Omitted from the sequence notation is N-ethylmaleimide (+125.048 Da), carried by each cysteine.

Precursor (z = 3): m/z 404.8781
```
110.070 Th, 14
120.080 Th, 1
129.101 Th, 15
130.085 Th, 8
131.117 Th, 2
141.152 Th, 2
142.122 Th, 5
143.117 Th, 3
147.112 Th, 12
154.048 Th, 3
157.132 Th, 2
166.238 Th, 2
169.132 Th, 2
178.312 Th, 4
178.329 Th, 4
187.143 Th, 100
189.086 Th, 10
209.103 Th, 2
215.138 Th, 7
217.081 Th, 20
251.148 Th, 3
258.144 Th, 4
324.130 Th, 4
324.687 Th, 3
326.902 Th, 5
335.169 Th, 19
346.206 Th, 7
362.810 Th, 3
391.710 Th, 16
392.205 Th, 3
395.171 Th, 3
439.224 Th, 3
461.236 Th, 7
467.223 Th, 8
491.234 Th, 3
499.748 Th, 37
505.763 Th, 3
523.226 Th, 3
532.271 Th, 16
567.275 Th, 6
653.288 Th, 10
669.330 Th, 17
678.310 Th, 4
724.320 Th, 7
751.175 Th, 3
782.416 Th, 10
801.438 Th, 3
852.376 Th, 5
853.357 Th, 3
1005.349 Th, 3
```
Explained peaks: 110.070 (immonium H) | 129.101 (y1-18) | 130.085 (y1-17) | 147.112 (y1) | 187.143 (a2) | 189.086 (int. SE-28) | 209.103 (int. HA) | 215.138 (b2) | 217.081 (int. SE) | 251.148 (int. IH) | 258.144 (y2-17) | 324.130 (int. HAD) | 335.169 (y6^2) | 346.206 (y3) | 391.710 (y7^2) | 461.236 (y4) | 467.223 (int. SEIH) | 491.234 (y9-17^2) | 499.748 (y9^2) | 532.271 (y5) | 669.330 (y6) | 782.416 (y7)
ID: TISEIHADAQK (very strong)
Mods: none | Molecular formula: C51H85N15O19 | Monoisotopic mass: 1211.6146 Da | Mass error: -1.8 ppm | Observed mass: 1211.612 Da | Residues the ladder does not order: T1-I2, S3-E4, A9-Q10

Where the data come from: Organisms in this study: Yarrowia lipolytica and Rhodotorula toruloides. Sample details: strain: IFO0880; material: cells; method: label-free data-dependent acquisition, Orbitrap Fusion Lumos. Protease for the digest: trypsin. Fragmentation by HCD.